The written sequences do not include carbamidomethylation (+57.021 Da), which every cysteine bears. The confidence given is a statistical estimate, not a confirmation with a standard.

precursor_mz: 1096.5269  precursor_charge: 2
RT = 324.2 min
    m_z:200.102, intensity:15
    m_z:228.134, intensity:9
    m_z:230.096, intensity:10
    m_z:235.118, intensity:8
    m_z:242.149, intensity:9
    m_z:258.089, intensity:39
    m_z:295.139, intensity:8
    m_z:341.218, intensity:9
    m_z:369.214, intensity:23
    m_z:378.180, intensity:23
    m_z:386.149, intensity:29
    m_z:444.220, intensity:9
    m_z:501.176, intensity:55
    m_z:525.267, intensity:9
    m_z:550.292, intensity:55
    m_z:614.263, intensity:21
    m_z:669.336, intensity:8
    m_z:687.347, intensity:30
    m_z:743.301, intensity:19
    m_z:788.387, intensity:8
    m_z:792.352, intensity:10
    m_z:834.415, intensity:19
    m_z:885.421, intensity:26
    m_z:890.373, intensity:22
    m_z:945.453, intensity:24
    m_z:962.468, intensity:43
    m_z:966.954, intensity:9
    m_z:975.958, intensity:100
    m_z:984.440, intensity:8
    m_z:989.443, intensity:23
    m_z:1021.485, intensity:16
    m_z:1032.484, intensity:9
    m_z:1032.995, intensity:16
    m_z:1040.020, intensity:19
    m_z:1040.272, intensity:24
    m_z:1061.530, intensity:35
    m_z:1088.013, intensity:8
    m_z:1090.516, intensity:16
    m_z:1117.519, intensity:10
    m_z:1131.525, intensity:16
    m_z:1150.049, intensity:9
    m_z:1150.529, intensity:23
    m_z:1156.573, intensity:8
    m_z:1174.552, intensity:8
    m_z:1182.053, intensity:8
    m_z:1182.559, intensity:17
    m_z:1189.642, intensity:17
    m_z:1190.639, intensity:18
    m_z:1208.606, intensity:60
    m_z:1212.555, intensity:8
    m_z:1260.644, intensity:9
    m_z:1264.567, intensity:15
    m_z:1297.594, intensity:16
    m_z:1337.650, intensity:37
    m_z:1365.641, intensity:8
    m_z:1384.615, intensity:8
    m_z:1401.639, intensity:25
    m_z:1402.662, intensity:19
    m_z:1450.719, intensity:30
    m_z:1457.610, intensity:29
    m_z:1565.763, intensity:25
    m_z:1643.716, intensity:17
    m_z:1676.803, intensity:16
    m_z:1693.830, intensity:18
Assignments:
  228.134 internal VQ
  230.096 internal PC-CO
  235.118 internal HP
  242.149 b3
  258.089 internal PC
  369.214 internal PTGI
  386.149 internal PCQ
  501.176 internal PCQD
  550.292 y5
  614.263 internal PCQDL
  669.336 y11^2
  687.347 y6
  743.301 internal PCQDLE
  834.415 y7
  945.453 y8-NH3
  962.468 y8
  966.954 y16-H2O^2
  975.958 y16^2
  984.440 b9
  1032.484 y17^2
  1032.995 y17^2 13C
  1061.530 y9
  1088.013 prec-NH3^2
  1131.525 b10
  1208.606 y10
  1212.555 b11-H2O
  1337.650 y11
  1450.719 y12
  1565.763 y13
  1676.803 y14-NH3
  1693.830 y14
Sequence: AGLPCQDLEFVQFHPTGIY
Match probability: 99%
Modified residues: only the fixed ones
Elemental formula: C101H146N24O29S
Explained intensity: 61%
Backbone bonds with an ion: 12 of 18
Taxon: Homo sapiens
Order not fixed by the main ion series: A1-G2, P4-C5, P15-Y19

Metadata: The sample was sourced from Homo sapiens. Dissociation method: HCD.